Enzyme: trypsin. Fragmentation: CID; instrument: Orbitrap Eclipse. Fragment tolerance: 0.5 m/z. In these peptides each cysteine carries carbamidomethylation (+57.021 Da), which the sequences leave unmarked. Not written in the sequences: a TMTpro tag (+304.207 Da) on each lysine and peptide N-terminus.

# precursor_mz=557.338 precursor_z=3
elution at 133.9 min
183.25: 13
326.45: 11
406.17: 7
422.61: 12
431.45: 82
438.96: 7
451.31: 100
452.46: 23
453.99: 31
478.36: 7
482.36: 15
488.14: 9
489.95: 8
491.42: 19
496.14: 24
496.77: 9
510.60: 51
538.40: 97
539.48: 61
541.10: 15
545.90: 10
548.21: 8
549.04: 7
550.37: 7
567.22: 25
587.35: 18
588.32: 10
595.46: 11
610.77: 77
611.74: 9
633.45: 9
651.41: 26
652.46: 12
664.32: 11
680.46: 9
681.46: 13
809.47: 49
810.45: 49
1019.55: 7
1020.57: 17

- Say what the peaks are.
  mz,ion
451.31,y1+
538.40,y2+
651.41,y3+
326.45,y3++
431.45,y5++
496.14,y6++
680.46,b3+
809.47,b4+
453.99,b5++
1019.55,b6+
510.60,b6++
567.22,b7++
610.77,b8++
633.45,y3-H2O+
452.46,y1+ isotope

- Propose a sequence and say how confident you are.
  * DLFEPILSK - 0.99

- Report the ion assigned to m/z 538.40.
  At m/z 538.40: y2+, corresponding to the last 2 residues (SK), charge 1+.

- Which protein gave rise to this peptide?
  Inositol hexakisphosphate kinase 1 (IP6K1, Q92551), residues 306 to 314.

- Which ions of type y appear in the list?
  y1, y2, y3, y5 and y6.